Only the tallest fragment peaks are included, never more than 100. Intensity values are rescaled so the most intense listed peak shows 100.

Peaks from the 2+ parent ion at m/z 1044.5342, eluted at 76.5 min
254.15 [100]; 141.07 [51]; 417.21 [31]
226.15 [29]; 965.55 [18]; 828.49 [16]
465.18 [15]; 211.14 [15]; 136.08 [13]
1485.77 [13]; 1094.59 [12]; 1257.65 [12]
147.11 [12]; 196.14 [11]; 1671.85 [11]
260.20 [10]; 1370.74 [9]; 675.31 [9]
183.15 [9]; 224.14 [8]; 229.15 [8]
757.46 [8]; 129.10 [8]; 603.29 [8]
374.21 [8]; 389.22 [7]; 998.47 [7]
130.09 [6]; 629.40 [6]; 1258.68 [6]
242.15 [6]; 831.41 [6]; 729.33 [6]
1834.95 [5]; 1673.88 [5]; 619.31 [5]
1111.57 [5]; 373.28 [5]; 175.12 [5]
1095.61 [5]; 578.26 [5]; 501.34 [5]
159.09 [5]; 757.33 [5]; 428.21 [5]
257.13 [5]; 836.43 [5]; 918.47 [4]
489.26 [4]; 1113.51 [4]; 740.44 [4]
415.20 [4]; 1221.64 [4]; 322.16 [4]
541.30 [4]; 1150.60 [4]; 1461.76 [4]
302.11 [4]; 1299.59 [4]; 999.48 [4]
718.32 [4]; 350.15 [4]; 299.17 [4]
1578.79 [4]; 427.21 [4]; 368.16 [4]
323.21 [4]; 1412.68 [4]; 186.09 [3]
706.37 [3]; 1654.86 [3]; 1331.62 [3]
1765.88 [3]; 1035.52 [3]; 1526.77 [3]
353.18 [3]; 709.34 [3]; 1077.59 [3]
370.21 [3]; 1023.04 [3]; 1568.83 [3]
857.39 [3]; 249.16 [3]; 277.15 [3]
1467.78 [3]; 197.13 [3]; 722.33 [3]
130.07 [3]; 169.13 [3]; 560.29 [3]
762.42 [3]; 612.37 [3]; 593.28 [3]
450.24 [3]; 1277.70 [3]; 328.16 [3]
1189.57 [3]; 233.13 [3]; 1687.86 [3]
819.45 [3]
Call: (+43.01)-PLYWDLYEHAQQQLLK
Chance of being right: 99%
Close rivals: none
Formula: C98H142N24O27 | Theoretical neutral mass: 2087.0476 Da | Mass error: +3.0 ppm | Matched intensity: 64% | From protein: Docking protein 1 (DOK1, Q99704) | Protein positions: 335-350 | Neutral mass: 2087.054 Da
Annotation:
y1-H2O+: 129.10
y1-NH3+: 130.09
imm Y: 136.08
b1+: 141.07
y1+: 147.11
imm W: 159.09
a2+: 226.15
int QL: 242.15
int LY-CO: 249.16
b2+: 254.15
int QQ: 257.13
y2+: 260.20
int LY: 277.15
int WD: 302.11
int YW-CO: 322.16
int AQQ: 328.16
int YW: 350.15
int QQL: 370.21
y3+: 373.28
a3+: 389.22
int WDL: 415.20
b3+: 417.21
int YWD: 465.18
y4+: 501.34
int LYWD: 578.26
b4+: 603.29
y5-NH3+: 612.37
y5+: 629.40
b5+: 718.32
y6-NH3+: 740.44
y6+: 757.46
y7+: 828.49
b6+: 831.41
y13++: 836.43
y8+: 965.55
precursor-H2O++: 1035.52
y9+: 1094.59
y10+: 1257.65
y11+: 1370.74
y12+: 1485.77
y13+: 1671.85

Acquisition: The analysed material came from Homo sapiens. Experimental condition: clinical group: histologically normal; time: adult; material: monocytes; extract: basic reversed-phase peptide fractionation; method: basic reversed-phase fractionation, LTQ Orbitrap Elite; fraction: 05. The peptides come from proteins digested with trypsin. Fragment ions were generated by HCD.